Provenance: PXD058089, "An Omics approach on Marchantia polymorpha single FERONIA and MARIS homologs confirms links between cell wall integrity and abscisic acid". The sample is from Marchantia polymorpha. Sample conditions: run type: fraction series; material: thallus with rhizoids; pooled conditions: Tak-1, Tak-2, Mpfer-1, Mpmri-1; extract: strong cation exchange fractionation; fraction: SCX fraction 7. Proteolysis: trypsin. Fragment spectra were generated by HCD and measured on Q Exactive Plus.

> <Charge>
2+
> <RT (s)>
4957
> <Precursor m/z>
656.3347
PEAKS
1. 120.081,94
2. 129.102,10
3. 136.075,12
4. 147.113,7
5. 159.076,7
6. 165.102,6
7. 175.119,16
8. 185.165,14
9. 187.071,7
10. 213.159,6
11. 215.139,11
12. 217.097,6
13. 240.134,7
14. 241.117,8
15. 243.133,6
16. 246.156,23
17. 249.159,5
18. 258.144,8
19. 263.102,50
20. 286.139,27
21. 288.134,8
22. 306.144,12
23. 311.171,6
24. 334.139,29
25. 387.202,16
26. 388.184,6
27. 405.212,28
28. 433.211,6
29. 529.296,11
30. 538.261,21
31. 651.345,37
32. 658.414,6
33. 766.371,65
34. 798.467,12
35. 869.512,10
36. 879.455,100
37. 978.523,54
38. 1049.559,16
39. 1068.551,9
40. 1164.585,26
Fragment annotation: 175.12 y1 +R, 246.16 y2 +A, 538.26 y4 +YE, 651.35 y5 +I, 766.37 y6 +D, 879.46 y7 +L, 978.52 y8 +V, 1049.56 y9 +A, 1164.59 y10 +N(deam), 263.10 b2 +FN(deam), 334.14 b3 +A, 433.21 b4 +V, 306.14 a3, 405.21 a4, 159.08 int N(deam)A-CO, 185.17 int VL-CO, 187.07 int N(deam)A, 213.16 int VL, 286.14 int N(deam)AV, 120.08 immonium F, 136.08 immonium Y
Match: FN(deam)AVLDIYEAR
Estimated confidence: 0.99
Calculated monoisotopic mass: 1310.6507 Da
Mass error: +3.2 ppm
Explained intensity: 81%
Observed mass: 1310.655 Da